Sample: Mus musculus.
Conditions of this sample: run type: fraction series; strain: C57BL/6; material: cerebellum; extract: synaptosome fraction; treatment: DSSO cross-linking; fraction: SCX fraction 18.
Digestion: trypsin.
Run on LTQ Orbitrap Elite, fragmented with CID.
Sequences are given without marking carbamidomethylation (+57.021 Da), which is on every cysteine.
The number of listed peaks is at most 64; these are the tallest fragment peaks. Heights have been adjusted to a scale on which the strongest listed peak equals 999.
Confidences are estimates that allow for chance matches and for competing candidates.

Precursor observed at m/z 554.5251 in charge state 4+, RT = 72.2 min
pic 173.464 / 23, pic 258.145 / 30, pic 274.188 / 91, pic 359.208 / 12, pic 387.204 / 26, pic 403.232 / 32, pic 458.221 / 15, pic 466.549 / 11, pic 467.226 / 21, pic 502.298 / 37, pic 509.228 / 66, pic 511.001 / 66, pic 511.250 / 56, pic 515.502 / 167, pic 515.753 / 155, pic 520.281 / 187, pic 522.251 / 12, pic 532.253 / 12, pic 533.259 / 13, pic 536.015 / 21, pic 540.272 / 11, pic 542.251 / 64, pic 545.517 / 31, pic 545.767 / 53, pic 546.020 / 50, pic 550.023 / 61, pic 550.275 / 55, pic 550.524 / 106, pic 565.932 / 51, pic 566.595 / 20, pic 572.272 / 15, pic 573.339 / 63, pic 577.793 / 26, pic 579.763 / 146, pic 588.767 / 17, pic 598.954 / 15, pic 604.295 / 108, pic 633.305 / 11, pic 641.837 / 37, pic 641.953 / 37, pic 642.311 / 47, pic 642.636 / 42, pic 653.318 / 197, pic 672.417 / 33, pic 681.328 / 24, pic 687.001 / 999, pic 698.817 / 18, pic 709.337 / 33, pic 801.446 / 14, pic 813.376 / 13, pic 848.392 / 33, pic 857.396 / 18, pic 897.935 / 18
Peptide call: GVTFDREQQDTHEVAVEVR 99%
PTMs: none; Chemical formula: C93H147N29O34; Monoisotopic mass: 2214.0665 Da; Cleavages seen: 12 of 18; Protein match: Protocadherin Fat 2 (Fat2, Q5F226); Protein positions: 2025-2043; Taxon: Mus musculus; Measured neutral mass: 2214.071 Da
Annotation:
pic 173.464 / 23 (unknown), pic 258.145 / 30 (b3), pic 274.188 / 91 (y2), pic 359.208 / 12 (unknown), pic 387.204 / 26 (b4-H2O), pic 403.232 / 32 (y3), pic 458.221 / 15 (b8-H2O++), pic 466.549 / 11 (unknown), pic 467.226 / 21 (b8++), pic 502.298 / 37 (y4), pic 509.228 / 66 (unknown), pic 511.001 / 66 (unknown), pic 511.250 / 56 (unknown), pic 515.502 / 167 (y17++++), pic 515.753 / 155 (y17++++ isotope), pic 520.281 / 187 (y9++), pic 522.251 / 12 (b9-H2O++), pic 532.253 / 12 (unknown), pic 533.259 / 13 (unknown), pic 536.015 / 21 (unknown), pic 540.272 / 11 (y18++++), pic 542.251 / 64 (unknown), pic 545.517 / 31 (unknown), pic 545.767 / 53 (unknown), pic 546.020 / 50 (unknown), pic 550.023 / 61 (precursor-H2O++++), pic 550.275 / 55 (precursor-H2O++++ isotope), pic 550.524 / 106 (precursor-H2O++++ 2nd isotope), pic 565.932 / 51 (unknown), pic 566.595 / 20 (unknown), pic 572.272 / 15 (unknown), pic 573.339 / 63 (y5), pic 577.793 / 26 (y10++), pic 579.763 / 146 (b10-H2O++), pic 588.767 / 17 (b10++), pic 598.954 / 15 (unknown), pic 604.295 / 108 (y15+++), pic 633.305 / 11 (y11-NH3++), pic 641.837 / 37 (unknown), pic 641.953 / 37 (unknown), pic 642.311 / 47 (unknown), pic 642.636 / 42 (unknown), pic 653.318 / 197 (y16+++), pic 672.417 / 33 (unknown), pic 681.328 / 24 (unknown), pic 687.001 / 999 (y17+++), pic 698.817 / 18 (b12-H2O++), pic 709.337 / 33 (unknown), pic 801.446 / 14 (y7), pic 813.376 / 13 (unknown), pic 848.392 / 33 (b15-H2O++), pic 857.396 / 18 (b15++), pic 897.935 / 18 (unknown)